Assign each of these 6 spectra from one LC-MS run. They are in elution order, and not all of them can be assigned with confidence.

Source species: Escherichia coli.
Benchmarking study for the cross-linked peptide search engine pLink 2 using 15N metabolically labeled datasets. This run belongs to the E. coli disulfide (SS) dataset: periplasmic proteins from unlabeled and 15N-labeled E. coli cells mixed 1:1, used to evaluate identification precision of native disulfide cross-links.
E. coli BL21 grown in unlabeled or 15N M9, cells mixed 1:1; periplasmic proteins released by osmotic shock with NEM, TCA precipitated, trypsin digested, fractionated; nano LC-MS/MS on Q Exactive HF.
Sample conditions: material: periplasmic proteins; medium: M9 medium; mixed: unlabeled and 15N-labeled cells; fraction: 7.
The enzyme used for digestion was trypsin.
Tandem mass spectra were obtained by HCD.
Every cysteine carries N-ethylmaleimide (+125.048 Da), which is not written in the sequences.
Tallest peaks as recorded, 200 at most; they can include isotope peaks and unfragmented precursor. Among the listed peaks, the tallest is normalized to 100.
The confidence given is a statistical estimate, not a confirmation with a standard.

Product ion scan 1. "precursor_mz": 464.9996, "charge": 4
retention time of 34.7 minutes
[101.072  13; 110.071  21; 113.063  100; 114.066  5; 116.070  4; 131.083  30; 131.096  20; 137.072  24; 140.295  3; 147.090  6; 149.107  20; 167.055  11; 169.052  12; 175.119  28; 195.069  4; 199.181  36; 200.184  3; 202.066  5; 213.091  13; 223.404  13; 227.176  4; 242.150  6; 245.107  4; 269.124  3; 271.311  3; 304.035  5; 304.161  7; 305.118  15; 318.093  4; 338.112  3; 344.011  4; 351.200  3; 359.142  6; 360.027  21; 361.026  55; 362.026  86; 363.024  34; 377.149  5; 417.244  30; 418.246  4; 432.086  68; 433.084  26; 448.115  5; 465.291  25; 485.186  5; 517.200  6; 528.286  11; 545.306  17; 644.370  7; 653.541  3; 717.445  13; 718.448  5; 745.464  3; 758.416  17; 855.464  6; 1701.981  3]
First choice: IIQAHDGHNLNVQLER
Confidence: 0.90
Close rivals: -
Error: +2.2 ppm
Matched intensity: 22%
Species: Escherichia coli
Termini: one end was not made by the enzyme
Order not shown by the fragments: Q3-L10
Assigned peaks: 101.072 immonium Q; 110.071 immonium H; 175.119 y1; 199.181 a2; 200.184 a2 M+1; 227.176 b2; 304.161 y2; 417.244 y3; 418.246 y3 M+1; 528.286 y4-NH3; 545.306 y4; 644.370 y5; 758.416 y6

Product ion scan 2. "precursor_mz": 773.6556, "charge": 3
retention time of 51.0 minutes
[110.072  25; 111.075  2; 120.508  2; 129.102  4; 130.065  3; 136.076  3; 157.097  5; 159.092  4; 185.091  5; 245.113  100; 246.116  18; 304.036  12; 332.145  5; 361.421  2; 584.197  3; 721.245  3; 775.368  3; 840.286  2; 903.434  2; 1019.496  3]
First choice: SDEDHHHGDFNM[Oxidation]HLWLSPE
Confidence: 0.50
Close rivals: SDEDHHHGDFNMHLW[Oxidation]LSPE [0.05]
Same sequence; the site is what is uncertain.
Assigned peaks under the best match: 110.072 immonium H; 111.075 immonium H M+1; 157.097 int(SP-CO); 159.092 immonium W; 185.091 int(SP); 245.113 y2; 246.116 y2 M+1; 332.145 y3; 584.197 b5; 721.245 b6; 840.286 b7-H2O

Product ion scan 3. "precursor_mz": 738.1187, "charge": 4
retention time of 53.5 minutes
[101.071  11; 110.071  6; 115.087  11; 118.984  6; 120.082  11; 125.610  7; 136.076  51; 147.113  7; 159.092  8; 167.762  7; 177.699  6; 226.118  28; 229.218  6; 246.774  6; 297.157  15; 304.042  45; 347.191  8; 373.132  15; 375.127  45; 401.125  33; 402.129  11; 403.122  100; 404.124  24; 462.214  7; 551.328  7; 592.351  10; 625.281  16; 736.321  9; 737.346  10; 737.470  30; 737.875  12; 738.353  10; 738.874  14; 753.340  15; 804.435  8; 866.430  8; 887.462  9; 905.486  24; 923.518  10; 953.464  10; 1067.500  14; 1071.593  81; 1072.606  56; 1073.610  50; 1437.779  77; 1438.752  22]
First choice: GAPRPLPDTLATMTPQAYNSIQYDAEK with an M+1 precursor
Confidence: 0.90
Close rivals: -
Matched intensity: 45%
Species: Escherichia coli
Order not shown by the fragments: G1-P3, R4-L6, P7-D8, L10-Y18, A25-E26
Assigned peaks: 101.071 a2; 136.076 immonium Y; 147.113 y1; 226.118 b3; 297.157 int(PQA); 347.191 y3; 462.214 y4; 592.351 b6; 625.281 y5; 736.321 y6-NH3; 753.340 y6; 804.435 b8; 866.430 y7; 887.462 b9-H2O; 905.486 b9; 953.464 y8; 1067.500 y9; 1071.593 b11-H2O; 1072.606 b11-H2O M+1; 1073.610 b11-H2O M+2

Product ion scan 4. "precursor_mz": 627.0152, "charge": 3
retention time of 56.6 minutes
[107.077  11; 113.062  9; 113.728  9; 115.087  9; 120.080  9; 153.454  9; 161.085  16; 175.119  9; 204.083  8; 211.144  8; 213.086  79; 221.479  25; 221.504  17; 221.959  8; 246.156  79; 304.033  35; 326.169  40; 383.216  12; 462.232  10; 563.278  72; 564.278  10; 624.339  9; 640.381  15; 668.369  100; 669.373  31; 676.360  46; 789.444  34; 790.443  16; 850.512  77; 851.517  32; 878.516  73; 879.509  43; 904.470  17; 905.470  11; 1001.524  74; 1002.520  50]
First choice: AERPTLPIPDLLTTDAR
Confidence: 0.99
Close rivals: -
Error: +1.4 ppm
Matched intensity: 81%
Species: Escherichia coli
Termini: one end was not made by the enzyme
Order not shown by the fragments: A1-L6, T14-D15
Assigned peaks: 175.119 y1; 211.144 int(LP); 213.086 int(PD); 246.156 y2; 326.169 int(IPD); 383.216 b7^2; 462.232 y4; 563.278 y5; 564.278 y5 M+1; 640.381 a6; 668.369 b6; 669.373 b6 M+1; 676.360 y6; 789.444 y7; 790.443 y7 M+1; 850.512 a8; 851.517 a8 M+1; 878.516 b8; 904.470 y8; 905.470 y8 M+1; 1001.524 y9; 1002.520 y9 M+1

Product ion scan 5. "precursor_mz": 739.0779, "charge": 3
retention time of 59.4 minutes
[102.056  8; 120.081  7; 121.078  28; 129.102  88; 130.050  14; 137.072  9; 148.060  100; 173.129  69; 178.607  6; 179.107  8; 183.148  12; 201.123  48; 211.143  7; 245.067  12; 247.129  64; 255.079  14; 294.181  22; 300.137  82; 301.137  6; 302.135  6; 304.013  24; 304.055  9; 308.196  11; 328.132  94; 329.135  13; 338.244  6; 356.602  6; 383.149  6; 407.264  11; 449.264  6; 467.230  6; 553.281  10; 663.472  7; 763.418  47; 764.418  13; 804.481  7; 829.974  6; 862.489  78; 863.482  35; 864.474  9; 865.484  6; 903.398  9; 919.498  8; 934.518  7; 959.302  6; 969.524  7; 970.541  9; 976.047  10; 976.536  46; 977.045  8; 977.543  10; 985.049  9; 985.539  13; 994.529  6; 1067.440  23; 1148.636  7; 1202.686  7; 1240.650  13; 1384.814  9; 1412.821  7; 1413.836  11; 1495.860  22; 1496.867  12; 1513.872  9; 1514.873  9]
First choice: CVKPPIVIGDVSRPAPITVE
Confidence: 0.90
Close rivals: -
Error: +1.6 ppm
Matched intensity: 61%
Species: Escherichia coli
Termini: one end was not made by the enzyme
Order not shown by the fragments: C1-V2, K3-P4, P5-I6, G9-V11, S12-I17
Assigned peaks: 102.056 immonium E; 130.050 y1-H2O; 148.060 y1; 173.129 int(TV-CO); 183.148 int(PI-CO); 201.123 int(TV); 211.143 int(PI); 247.129 y2; 300.137 a2; 302.135 int(DVS); 308.196 int(PPI); 328.132 b2; 329.135 b2 M+1; 407.264 int(PPIV); 553.281 b4; 763.418 b6; 764.418 b6 M+1; 862.489 b7; 934.518 b17^2; 969.524 y9; 976.047 b18-H2O^2; 976.536 b18-NH3^2; 977.045 b18-NH3^2 M+1; 977.543 b18-NH3^2 M+2; 985.049 b18^2; 1240.650 y12

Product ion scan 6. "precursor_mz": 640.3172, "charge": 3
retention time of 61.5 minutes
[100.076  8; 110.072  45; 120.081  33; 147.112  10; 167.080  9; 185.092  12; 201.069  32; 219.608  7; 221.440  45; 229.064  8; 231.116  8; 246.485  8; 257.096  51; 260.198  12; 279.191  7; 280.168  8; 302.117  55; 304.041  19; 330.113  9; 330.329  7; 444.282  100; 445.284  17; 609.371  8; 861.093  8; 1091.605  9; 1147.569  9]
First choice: CTFTNHAFDSLIPSLK
Confidence: 0.75
Close rivals: -
Assigned peaks: 110.072 immonium H; 120.081 immonium F; 147.112 y1; 185.092 int(PS); 201.069 a1; 260.198 y2; 279.191 y5^2; 302.117 a2; 330.113 b2; 444.282 y4; 445.284 y4 M+1